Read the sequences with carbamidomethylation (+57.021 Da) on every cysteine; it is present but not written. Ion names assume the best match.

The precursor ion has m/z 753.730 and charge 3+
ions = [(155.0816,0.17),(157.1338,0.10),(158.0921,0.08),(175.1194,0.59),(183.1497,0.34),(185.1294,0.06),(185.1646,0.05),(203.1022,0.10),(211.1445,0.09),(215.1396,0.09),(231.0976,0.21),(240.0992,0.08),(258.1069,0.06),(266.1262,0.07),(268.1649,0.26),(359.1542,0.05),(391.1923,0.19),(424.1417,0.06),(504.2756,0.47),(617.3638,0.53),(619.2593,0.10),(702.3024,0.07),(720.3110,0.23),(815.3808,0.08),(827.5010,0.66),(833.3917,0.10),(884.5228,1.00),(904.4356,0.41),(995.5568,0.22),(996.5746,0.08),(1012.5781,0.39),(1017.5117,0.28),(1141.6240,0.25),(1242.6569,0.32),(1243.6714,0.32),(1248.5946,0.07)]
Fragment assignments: y1+ +R at 175.1194 | y3+ +TD at 391.1923 | y4+ +L at 504.2756 | y5+ +I at 617.3638 | y7+ +PI at 827.5010 | y8+ +G at 884.5228 | y9+ +Q at 1012.5781 | y10+ +E at 1141.6240 | y11+ +T at 1242.6569 | b3+ +GAH at 266.1262 | b6+ +SEH at 619.2593 | b7+ +T at 720.3110 | b8+ +I at 833.3917 | b9+ +A at 904.4356 | b10+ +I at 1017.5117 | y1-NH3+ at 158.0921 | y9-NH3+ at 995.5568 | b7-H2O+ at 702.3024 | b8-H2O+ at 815.3808 | internal GP at 155.0816 | internal IA-CO at 157.1338 | internal PI-CO at 183.1497 | internal IA at 185.1294 | internal TE-CO at 203.1022 | internal PI at 211.1445 | internal TI at 215.1396 | internal TE at 231.0976 | internal EQ-H2O at 240.0992 | internal EQ at 258.1069 | internal GPI at 268.1649 | internal TEQ at 359.1542
Call: GAHSEHTIAITEQGPIILTDR
Assignment confidence: confident
Theoretical neutral mass: 2258.1655 Da
Bonds covered: 14 of 20
Stretches of unproven order: G1-H3, S4-H6, P15-I16, T19-D20

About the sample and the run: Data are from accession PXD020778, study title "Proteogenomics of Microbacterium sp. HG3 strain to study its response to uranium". Taxonomy: Microbacterium sp. Sample conditions: strain: HG3. enzyme=trypsin. Mass spectrometer: Q Exactive HF.